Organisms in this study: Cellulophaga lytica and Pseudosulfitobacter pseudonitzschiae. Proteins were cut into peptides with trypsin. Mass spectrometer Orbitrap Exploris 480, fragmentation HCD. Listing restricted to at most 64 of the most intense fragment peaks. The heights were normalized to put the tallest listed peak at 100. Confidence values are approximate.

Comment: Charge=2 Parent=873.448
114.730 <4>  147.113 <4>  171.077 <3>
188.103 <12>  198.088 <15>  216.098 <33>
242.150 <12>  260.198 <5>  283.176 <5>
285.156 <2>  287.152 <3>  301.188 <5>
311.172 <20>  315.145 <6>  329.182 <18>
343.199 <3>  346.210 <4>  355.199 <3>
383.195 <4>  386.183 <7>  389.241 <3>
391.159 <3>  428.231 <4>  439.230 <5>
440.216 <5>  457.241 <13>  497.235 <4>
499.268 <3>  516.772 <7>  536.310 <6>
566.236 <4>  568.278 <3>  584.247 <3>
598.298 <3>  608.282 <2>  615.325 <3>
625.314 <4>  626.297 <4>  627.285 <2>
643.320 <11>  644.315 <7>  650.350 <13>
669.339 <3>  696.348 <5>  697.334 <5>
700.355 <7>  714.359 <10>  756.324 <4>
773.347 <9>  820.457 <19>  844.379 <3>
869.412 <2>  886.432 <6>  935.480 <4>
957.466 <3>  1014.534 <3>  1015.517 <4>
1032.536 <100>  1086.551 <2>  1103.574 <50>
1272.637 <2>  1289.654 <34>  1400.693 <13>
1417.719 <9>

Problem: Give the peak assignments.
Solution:
* 147.113 = y1
* 188.103 = a2
* 198.088 = b2-H2O
* 216.098 = b2
* 242.150 = int(IQ)
* 260.198 = y2
* 285.156 = int(GIN)
* 287.152 = int(QW-CO)
* 301.188 = a3
* 311.172 = b3-H2O
* 315.145 = int(QW)
* 329.182 = b3
* 343.199 = int(TIQ)
* 383.195 = int(PDGI)
* 386.183 = int(QWA)
* 389.241 = y3
* 391.159 = int(NFE)
* 428.231 = int(IQW)
* 439.230 = b4-H2O
* 440.216 = b4-NH3
* 457.241 = b4
* 497.235 = int(PDGIN)
* 499.268 = int(IQWA)
* 516.772 = y9²⁺
* 536.310 = y4
* 615.325 = a5
* 625.314 = b5-H2O
* 626.297 = b5-NH3
* 643.320 = b5
* 650.350 = y5
* 696.348 = b6-H2O
* 697.334 = b6-NH3
* 700.355 = y12-H2O²⁺
* 714.359 = b6
* 820.457 = y7
* 935.480 = y8
* 1014.534 = y9-H2O
* 1015.517 = y9-NH3
* 1032.536 = y9
* 1086.551 = y10-NH3
* 1103.574 = y10
* 1272.637 = y11-NH3
* 1289.654 = y11
* 1400.693 = y12-NH3
* 1417.719 = y12

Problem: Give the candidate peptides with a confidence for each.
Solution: NTIQWAPDGINFEIK
Estimated confidence: 0.99

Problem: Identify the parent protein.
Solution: Glycosyl hydrolase family 32 domain protein (Celly_0406, F0RIB5, Cellulophaga lytica), residues 332 to 346.

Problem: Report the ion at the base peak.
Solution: That peak, m/z 1032.536, is y9: the last 9 residues (PDGINFEIK), charge 1+.